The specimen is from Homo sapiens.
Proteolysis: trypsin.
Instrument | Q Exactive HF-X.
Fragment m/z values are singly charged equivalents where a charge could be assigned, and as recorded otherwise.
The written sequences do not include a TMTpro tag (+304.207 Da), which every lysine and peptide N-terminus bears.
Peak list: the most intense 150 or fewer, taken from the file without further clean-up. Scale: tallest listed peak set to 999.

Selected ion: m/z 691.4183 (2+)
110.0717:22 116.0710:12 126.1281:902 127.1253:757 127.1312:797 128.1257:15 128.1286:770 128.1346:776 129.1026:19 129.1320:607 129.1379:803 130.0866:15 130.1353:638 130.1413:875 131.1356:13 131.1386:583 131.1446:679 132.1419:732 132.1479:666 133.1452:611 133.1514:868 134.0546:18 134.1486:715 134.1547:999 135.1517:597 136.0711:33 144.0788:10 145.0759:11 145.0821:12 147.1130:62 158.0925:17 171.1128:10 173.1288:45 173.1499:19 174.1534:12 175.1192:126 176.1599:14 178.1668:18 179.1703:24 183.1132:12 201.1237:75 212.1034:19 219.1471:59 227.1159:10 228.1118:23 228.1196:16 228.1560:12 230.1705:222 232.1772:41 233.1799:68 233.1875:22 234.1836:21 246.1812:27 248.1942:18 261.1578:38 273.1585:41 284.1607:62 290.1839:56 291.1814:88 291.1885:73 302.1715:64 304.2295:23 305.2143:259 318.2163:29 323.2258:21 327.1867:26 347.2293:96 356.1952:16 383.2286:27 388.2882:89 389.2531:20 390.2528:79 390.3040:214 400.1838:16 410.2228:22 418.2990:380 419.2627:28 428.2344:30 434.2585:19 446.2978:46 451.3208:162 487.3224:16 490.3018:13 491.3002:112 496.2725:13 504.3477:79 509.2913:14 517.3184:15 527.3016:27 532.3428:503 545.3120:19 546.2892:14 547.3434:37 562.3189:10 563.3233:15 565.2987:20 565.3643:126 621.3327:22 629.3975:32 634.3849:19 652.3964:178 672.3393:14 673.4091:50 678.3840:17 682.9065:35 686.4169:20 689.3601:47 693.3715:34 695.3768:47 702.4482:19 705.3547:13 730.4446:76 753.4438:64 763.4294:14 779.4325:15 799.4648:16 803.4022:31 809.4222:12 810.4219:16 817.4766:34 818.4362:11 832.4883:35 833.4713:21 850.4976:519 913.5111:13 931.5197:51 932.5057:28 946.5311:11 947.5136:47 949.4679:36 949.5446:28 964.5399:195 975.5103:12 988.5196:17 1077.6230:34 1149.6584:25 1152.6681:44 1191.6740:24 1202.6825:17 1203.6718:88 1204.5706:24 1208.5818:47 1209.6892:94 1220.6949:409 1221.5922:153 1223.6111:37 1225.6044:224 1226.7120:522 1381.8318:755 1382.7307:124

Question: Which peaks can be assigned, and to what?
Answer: 126.1281 = reporter, 127.1253 = reporter, 127.1312 = reporter, 128.1257 = reporter, 128.1286 = reporter, 128.1346 = reporter, 129.1320 = reporter, 129.1379 = reporter, 130.1353 = reporter, 130.1413 = reporter, 131.1356 = reporter, 131.1386 = reporter, 131.1446 = reporter, 132.1419 = reporter, 132.1479 = reporter, 133.1452 = reporter, 133.1514 = reporter, 134.1486 = reporter, 134.1547 = reporter, 135.1517 = reporter, 305.2143 = intact tag, 390.3040 = a1, 400.1838 = int NPTS, 418.2990 = b1, 451.3208 = y1, 504.3477 = a2, 532.3428 = b2, 565.3643 = y2, 629.3975 = b3, 634.3849 = y3-H2O, 652.3964 = y3, 682.9065 = precursor-NH3²⁺, 702.4482 = a4, 730.4446 = b4, 753.4438 = y4, 799.4648 = b5-H2O, 817.4766 = b5, 832.4883 = y5-H2O, 833.4713 = y5-NH3, 850.4976 = y5, 913.5111 = b6-H2O, 931.5197 = b6, 946.5311 = y6-H2O, 947.5136 = y6-NH3, 964.5399 = y6, 1381.8318 = precursor

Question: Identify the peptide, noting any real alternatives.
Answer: LNPTSNK, probability 99%